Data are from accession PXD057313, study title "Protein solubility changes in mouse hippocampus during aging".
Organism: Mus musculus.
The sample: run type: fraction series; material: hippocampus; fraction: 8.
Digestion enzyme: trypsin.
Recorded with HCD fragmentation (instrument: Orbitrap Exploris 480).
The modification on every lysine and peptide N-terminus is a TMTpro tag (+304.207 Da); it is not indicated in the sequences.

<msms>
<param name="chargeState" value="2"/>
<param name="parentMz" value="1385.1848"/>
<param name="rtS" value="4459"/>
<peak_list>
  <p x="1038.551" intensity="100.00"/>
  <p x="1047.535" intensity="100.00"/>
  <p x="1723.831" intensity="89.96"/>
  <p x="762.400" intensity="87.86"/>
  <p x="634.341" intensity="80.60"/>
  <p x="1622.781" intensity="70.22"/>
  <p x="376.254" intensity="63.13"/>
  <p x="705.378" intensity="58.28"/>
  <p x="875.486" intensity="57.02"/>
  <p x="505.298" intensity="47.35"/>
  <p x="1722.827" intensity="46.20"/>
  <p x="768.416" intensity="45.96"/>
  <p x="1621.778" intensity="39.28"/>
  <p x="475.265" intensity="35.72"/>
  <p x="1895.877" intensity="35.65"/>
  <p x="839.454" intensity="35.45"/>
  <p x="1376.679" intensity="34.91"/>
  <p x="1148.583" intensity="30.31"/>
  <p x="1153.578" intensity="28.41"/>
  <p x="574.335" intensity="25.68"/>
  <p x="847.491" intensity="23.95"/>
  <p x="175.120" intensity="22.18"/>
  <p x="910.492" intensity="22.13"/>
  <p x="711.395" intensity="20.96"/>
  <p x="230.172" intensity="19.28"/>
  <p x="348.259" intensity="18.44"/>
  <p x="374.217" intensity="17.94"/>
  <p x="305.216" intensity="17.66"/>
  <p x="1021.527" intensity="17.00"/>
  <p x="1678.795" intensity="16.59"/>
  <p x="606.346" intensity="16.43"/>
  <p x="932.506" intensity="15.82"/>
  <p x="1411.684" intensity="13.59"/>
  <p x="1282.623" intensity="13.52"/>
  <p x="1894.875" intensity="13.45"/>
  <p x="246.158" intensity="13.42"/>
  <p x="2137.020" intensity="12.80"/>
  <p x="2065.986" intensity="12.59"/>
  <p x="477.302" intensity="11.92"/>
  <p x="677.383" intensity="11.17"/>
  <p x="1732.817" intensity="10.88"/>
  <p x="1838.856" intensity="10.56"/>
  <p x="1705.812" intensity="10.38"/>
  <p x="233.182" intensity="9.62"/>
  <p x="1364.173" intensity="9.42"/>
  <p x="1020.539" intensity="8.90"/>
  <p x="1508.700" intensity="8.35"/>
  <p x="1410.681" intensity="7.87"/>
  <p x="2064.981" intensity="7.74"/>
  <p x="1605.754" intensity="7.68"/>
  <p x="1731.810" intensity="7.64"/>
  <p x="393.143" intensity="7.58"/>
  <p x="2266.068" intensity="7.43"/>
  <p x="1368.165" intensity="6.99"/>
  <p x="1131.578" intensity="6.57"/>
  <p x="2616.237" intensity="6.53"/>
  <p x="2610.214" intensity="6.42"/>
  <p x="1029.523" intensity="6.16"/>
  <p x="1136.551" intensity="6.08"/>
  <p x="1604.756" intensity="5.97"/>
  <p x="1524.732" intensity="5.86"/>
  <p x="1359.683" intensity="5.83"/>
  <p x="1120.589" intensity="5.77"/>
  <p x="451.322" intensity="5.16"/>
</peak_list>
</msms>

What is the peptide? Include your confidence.
1) AEEAGIGDTPNQEDQAAGHVTQAR - 0.99

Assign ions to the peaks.
y1 at 175.120, y2 at 246.158, cleaved tag at 305.216, a1 at 348.259, y3 at 374.217, b1 at 376.254, y4 at 475.265, a2 at 477.302, b2 at 505.298, y5 at 574.335, a3 at 606.346, b3 at 634.341, a4 at 677.383, b4 at 705.378, y6 at 711.395, b5 at 762.400, y7 at 768.416, y8 at 839.454, a6 at 847.491, b6 at 875.486, y9 at 910.492, b7 at 932.506, y10-H2O at 1020.539, y10-NH3 at 1021.527, b8-H2O at 1029.523, y10 at 1038.551, b8 at 1047.535, a9 at 1120.589, y11-NH3 at 1136.551, b9 at 1148.583, y11 at 1153.578, y12 at 1282.623, b11 at 1359.683, prec-NH3^2 at 1376.679, y13 at 1410.681, y14 at 1524.732, y15-NH3 at 1604.756, y15-NH3+i at 1605.754, y15 at 1621.778, y15+i at 1622.781, y16-NH3 at 1705.812, y16 at 1722.827, y16+i at 1723.831, b14 at 1731.810, b14+i at 1732.817, y18 at 1894.875, y20 at 2064.981, y20+i at 2065.986

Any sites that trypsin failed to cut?
The peptide contains none.

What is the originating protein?
Isoform Tau-A of Microtubule-associated protein tau (Mapt, P10637-2), residues 92 to 115 (not unique: other genes encoding it, 2).

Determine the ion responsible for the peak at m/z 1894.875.
The peak at m/z 1894.875 comes from y18, that is, the last 18 residues (GDTPNQEDQAAGHVTQAR), charge 1+.